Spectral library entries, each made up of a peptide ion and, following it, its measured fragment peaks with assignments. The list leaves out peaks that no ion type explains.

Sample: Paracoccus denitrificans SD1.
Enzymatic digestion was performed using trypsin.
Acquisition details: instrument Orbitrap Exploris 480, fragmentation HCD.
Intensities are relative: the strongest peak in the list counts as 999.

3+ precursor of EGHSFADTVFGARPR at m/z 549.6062
120.081|318 <imm. F>
173.129|49 <int TV-CO>
175.119|294 <y1>
183.113|70 <int TV-H2O>
195.088|67 <int GH>
201.124|53 <int TV>
225.099|78 <int HS>
272.171|76 <y2>
306.119|160 <b3-H2O>
324.129|183 <b3>
352.204|67 <y6²⁺>
393.153|92 <b4-H2O>
411.163|58 <b4>
452.261|383 <y8²⁺>
487.583|303 <y13³⁺>
506.593|104 <y14³⁺>
509.775|88 <y9²⁺>
539.303|104 <y5-NH3>
543.603|478 <p-H2O³⁺>
556.331|58 <y5>
618.828|529 <y11²⁺>
653.338|77 <y12-H2O²⁺>
662.344|999 <y12²⁺>
686.374|165 <y6-NH3>
703.402|83 <y6>
827.334|46 <b8-H2O>
Match confidence: near certain, 99%

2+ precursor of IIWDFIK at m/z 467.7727
84.081|12 <imm. K-NH3>
86.097|999 <imm. L/I>
120.081|29 <imm. F>
129.102|23 <y1-H2O>
130.086|12 <y1-NH3>
147.113|61 <y1>
159.092|44 <imm. W>
199.180|457 <a2>
227.175|69 <b2>
260.197|50 <y2>
263.102|15 <int DF>
300.169|17 <int IW>
302.113|99 <int WD>
346.175|15 <y5-NH3²⁺>
407.265|78 <y3>
415.196|22 <int IWD>
449.181|143 <int WDF>
522.292|50 <y4>
562.265|29 <int IWDF>
691.347|11 <y5-NH3>
708.371|277 <y5>
821.455|66 <y6>
Match confidence: near certain, 99%

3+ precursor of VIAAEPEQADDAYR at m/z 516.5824
115.087|150 <int AA-CO>
136.076|195 <imm. Y>
143.082|340 <int AA>
157.133|233 <int IA-CO>
158.093|75 <y1-NH3>
159.077|149 <int AD-CO>
173.093|82 <int AE-CO>
175.119|434 <y1>
185.129|176 <int IA>
185.165|999 <a2>
187.072|86 <int AD>
199.108|202 <int EP-CO>
201.086|143 <int AE>
209.093|101 <int EP-H2O>
213.160|461 <b2>
227.103|386 <int EP>
272.125|241 <int AAE>
284.196|235 <b3>
338.185|163 <y2>
355.162|290 <int PEQ>
355.231|172 <b4>
385.206|118 <int IAAE>
409.219|409 <y3>
410.681|170 <y7-H2O²⁺>
484.276|351 <b5>
524.245|564 <y4>
532.735|297 <y9²⁺>
581.334|98 <b6>
639.273|698 <y5>
710.308|848 <y6>
821.345|269 <y7-NH3>
838.367|404 <y7>
967.411|120 <y8>
1064.463|271 <y9>
Match confidence: near certain, 99%

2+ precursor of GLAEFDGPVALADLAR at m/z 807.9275
120.081|128 <imm. F>
143.118|258 <a2>
155.082|27 <int GP>
169.134|37 <int PV-CO>
171.113|435 <b2>
173.092|77 <int AE-CO>
175.119|110 <y1>
185.128|27 <int LA>
197.128|86 <int PV>
201.087|447 <int AE>
242.150|493 <b3>
246.156|78 <y2>
263.102|40 <int FD>
314.171|26 <int LAE>
325.187|26 <int GPVA>
343.198|124 <a4>
348.156|71 <int AEF>
353.181|30 <b4-H2O>
359.240|157 <y3>
371.193|220 <b4>
374.134|53 <int EFD-H2O>
392.146|28 <int EFD>
463.182|52 <int AEFD>
463.276|60 <y9²⁺>
474.268|131 <y4>
490.268|68 <a5>
500.250|32 <b5-H2O>
518.261|41 <b5>
545.304|248 <y5>
615.279|28 <b6-H2O>
622.834|27 <y12²⁺>
633.291|39 <b6>
658.388|332 <y6>
729.425|365 <y7>
798.918|38 <p-H2O²⁺>
828.499|47 <y8>
925.546|600 <y9>
982.568|999 <y10>
1079.587|41 <y11-H2O>
1097.595|836 <y11>
1226.653|46 <y12-H2O>
1227.641|26 <y12-NH3>
1244.664|635 <y12>
1355.684|51 <y13-H2O>
1373.707|140 <y13>
1444.746|76 <y14>
Match confidence: near certain, 99%